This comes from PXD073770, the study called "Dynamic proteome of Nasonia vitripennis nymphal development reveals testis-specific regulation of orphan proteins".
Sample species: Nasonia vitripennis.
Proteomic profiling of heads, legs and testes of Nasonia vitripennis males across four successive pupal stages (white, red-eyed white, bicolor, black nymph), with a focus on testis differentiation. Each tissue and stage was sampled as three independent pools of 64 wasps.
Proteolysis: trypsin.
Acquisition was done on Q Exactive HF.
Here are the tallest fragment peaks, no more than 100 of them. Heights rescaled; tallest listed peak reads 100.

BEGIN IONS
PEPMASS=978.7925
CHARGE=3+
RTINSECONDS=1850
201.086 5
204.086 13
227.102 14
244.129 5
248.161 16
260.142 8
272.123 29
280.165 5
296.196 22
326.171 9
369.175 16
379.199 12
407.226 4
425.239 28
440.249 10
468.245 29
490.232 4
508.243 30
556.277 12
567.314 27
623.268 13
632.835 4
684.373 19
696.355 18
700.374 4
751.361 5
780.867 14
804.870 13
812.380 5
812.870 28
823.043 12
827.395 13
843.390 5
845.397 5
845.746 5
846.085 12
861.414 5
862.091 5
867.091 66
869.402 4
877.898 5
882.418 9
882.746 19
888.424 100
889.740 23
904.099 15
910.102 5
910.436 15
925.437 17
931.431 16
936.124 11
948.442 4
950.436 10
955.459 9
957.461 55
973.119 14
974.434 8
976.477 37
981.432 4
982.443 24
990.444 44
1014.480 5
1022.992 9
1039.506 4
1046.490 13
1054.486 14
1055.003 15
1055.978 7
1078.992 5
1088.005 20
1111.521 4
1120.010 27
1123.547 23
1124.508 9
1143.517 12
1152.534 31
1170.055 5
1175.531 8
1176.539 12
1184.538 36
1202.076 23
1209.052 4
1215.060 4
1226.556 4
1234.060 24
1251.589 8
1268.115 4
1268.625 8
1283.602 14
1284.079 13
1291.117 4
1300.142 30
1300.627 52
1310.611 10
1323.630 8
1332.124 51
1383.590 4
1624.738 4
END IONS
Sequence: AAEPVVEMKPEEPKM[+15.9949]EM[+15.9949]PQKDEMTK
ID confidence: 0.35
Runners-up: AAEPVVEM[+15.9949]KPEEPKMEM[+15.9949]PQKDEMTK (confidence 0.30); AAEPVVEM[+15.9949]KPEEPKM[+15.9949]EMPQKDEMTK (confidence 0.30)
Localization is not certain.
Peaks accounted for under the best match: a3+ = 244.129 | y2+ = 248.161 | b3+ = 272.123 | int(PVV) = 296.196 | int(EPV) = 326.171 | b4+ = 369.175 | y3+ = 379.199 | int(EPVV) = 425.239 | a5+ = 440.249 | b5+ = 468.245 | y4-H2O+ = 490.232 | y4+ = 508.243 | int(PVVEM) = 556.277 | b6+ = 567.314 | y5+ = 623.268 | int(PVVEMK) = 684.373 | b7+ = 696.355 | y6+ = 751.361 | y13-CH4SO++ = 780.867 | y13++ = 812.870 | b8+ = 827.395 | y7-H2O+ = 861.414 | y22+++ = 888.424 | y23+++ = 931.431 | precursor-CH4SO+++ = 957.461 | precursor-NH3+++ = 973.119 | y8+ = 976.477 | y16-H2O++ = 981.432 | y16++ = 990.444 | y17++ = 1054.486 | y18-CH4SO++ = 1088.005 | y18++ = 1120.010 | y19-CH4SO++ = 1152.534 | y19-H2O++ = 1175.531 | y19++ = 1184.538 | y20++ = 1234.060 | y21++ = 1283.602 | b12+ = 1310.611 | y22++ = 1332.124 | y13+ = 1624.738